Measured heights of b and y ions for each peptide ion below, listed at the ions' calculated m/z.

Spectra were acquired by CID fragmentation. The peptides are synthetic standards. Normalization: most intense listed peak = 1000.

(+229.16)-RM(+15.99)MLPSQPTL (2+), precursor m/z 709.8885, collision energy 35
#1 peak(330.202, 571) = y3
#2 peak(545.293, 714) = y5
#3 peak(593.817, 286) = b8++
#4 peak(642.346, 428) = y6
#5 peak(644.341, 714) = b9++
#6 peak(664.347, 143) = b3
#7 peak(777.431, 428) = b4
#8 peak(1089.575, 1000) = b7

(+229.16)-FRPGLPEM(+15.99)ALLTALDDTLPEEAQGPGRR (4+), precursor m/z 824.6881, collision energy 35
#1 peak(371.209, 250) = y7++
#2 peak(435.731, 125) = y8++
#3 peak(513.800, 250) = b7++
#4 peak(548.778, 250) = y10++
#5 peak(587.318, 125) = b8++
#6 peak(622.837, 125) = b9++
#7 peak(647.001, 250) = y18+++
#8 peak(655.844, 1000) = y12++
#9 peak(679.379, 375) = b10++
#10 peak(713.358, 625) = y13++
#11 peak(735.921, 375) = b11++
#12 peak(770.871, 250) = y14++
#13 peak(800.498, 125) = b5
#14 peak(862.932, 250) = y16++
#15 peak(913.456, 750) = y17++
#16 peak(936.019, 500) = b15++
#17 peak(969.998, 500) = y18++
#18 peak(993.532, 750) = b16++
#19 peak(1026.593, 250) = b7
#20 peak(1044.056, 125) = b17++
#21 peak(1062.058, 125) = y20++
#22 peak(1100.598, 250) = b18++

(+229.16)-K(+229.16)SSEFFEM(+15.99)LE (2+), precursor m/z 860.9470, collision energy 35
#1 peak(261.145, 10) = y2
#2 peak(408.180, 20) = y3
#3 peak(519.305, 90) = b5++
#4 peak(587.428, 50) = b1
#5 peak(592.839, 120) = b6++
#6 peak(657.361, 660) = b7++
#7 peak(674.460, 20) = b2
#8 peak(684.291, 20) = y5
#9 peak(730.878, 1000) = b8++
#10 peak(761.492, 20) = b3
#11 peak(787.420, 690) = b9++
#12 peak(831.359, 20) = y6
#13 peak(890.535, 90) = b4
#14 peak(1037.603, 100) = b5
#15 peak(1184.672, 80) = b6
#16 peak(1313.714, 100) = b7

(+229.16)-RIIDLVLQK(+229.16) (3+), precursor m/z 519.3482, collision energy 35
#1 peak(193.639, 20) = b1++
#2 peak(250.181, 20) = b2++
#3 peak(252.671, 20) = y2++
#4 peak(306.723, 30) = b3++
#5 peak(309.213, 40) = y3++
#6 peak(358.747, 40) = y4++
#7 peak(364.237, 1000) = b4++
#8 peak(376.276, 320) = y1
#9 peak(386.271, 20) = b1
#10 peak(415.289, 10) = y5++
#11 peak(420.779, 290) = b5++
#12 peak(470.313, 450) = b6++
#13 peak(472.803, 10) = y6++
#14 peak(499.355, 60) = b2
#15 peak(504.334, 630) = y2
#16 peak(526.855, 130) = b7++
#17 peak(529.345, 20) = y7++
#18 peak(590.884, 220) = b8++
#19 peak(612.439, 10) = b3
#20 peak(617.418, 350) = y3
#21 peak(716.487, 70) = y4
#22 peak(727.466, 30) = b4
#23 peak(829.571, 330) = y5
#24 peak(840.550, 80) = b5
#25 peak(939.619, 110) = b6
#26 peak(1052.703, 20) = b7

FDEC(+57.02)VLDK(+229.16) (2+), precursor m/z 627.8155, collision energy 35
#1 peak(263.103, 50) = b2
#2 peak(376.276, 330) = y1
#3 peak(392.145, 60) = b3
#4 peak(432.247, 30) = y5++
#5 peak(491.303, 730) = y2
#6 peak(496.768, 80) = y6++
#7 peak(552.176, 130) = b4
#8 peak(554.281, 10) = y7++
#9 peak(604.387, 1000) = y3
#10 peak(651.244, 350) = b5
#11 peak(703.455, 200) = y4
#12 peak(764.328, 370) = b6
#13 peak(863.486, 120) = y5
#14 peak(879.355, 170) = b7
#15 peak(992.528, 10) = y6

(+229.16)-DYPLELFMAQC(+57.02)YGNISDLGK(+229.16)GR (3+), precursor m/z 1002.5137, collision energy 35
#1 peak(323.714, 24) = y4++
#2 peak(345.197, 232) = b1
#3 peak(380.256, 708) = y5++
#4 peak(437.769, 24) = y6++
#5 peak(481.285, 122) = y7++
#6 peak(508.260, 329) = b2
#7 peak(537.827, 37) = y8++
#8 peak(589.398, 98) = y3
#9 peak(594.849, 61) = y9++
#10 peak(605.313, 159) = b3
#11 peak(623.359, 183) = y10++
#12 peak(646.420, 171) = y4
#13 peak(704.891, 159) = y11++
#14 peak(718.397, 268) = b4
#15 peak(759.504, 598) = y5
#16 peak(784.906, 159) = y12++
#17 peak(847.440, 841) = b5
#18 peak(848.936, 476) = y13++
#19 peak(874.531, 232) = y6
#20 peak(884.454, 415) = y14++
#21 peak(949.974, 281) = y15++
#22 peak(960.524, 854) = b6
#23 peak(961.563, 1000) = y7
#24 peak(1023.509, 281) = y16++
#25 peak(1074.647, 159) = y8
#26 peak(1080.051, 232) = y17++
#27 peak(1107.592, 476) = b7
#28 peak(1144.572, 171) = y18++
#29 peak(1188.690, 110) = y9
#30 peak(1201.114, 85) = y19++
#31 peak(1238.633, 317) = b8
#32 peak(1245.711, 378) = y10
#33 peak(1249.640, 854) = y20++
#34 peak(1309.670, 293) = b9
#35 peak(1331.172, 622) = y21++
#36 peak(1387.700, 98) = b20++
#37 peak(1408.775, 256) = y11
#38 peak(1416.211, 134) = b21++
#39 peak(1437.729, 159) = b10
#40 peak(1568.805, 171) = y12
#41 peak(1597.759, 37) = b11
#42 peak(1696.864, 49) = y13
#43 peak(1760.823, 37) = b12
#44 peak(1767.901, 49) = y14
#45 peak(1817.844, 24) = b13
#46 peak(1898.941, 37) = y15
#47 peak(1931.887, 12) = b14

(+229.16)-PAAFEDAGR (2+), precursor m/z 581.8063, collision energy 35
#1 peak(175.119, 50) = y1
#2 peak(303.178, 650) = y3
#3 peak(398.260, 80) = b2
#4 peak(418.204, 100) = y4
#5 peak(418.698, 20) = y8++
#6 peak(469.297, 100) = b3
#7 peak(547.247, 30) = y5
#8 peak(616.366, 90) = b4
#9 peak(694.315, 60) = y6
#10 peak(745.408, 150) = b5
#11 peak(765.353, 70) = y7
#12 peak(836.390, 40) = y8
#13 peak(860.435, 1000) = b6
#14 peak(931.472, 80) = b7
#15 peak(988.494, 90) = b8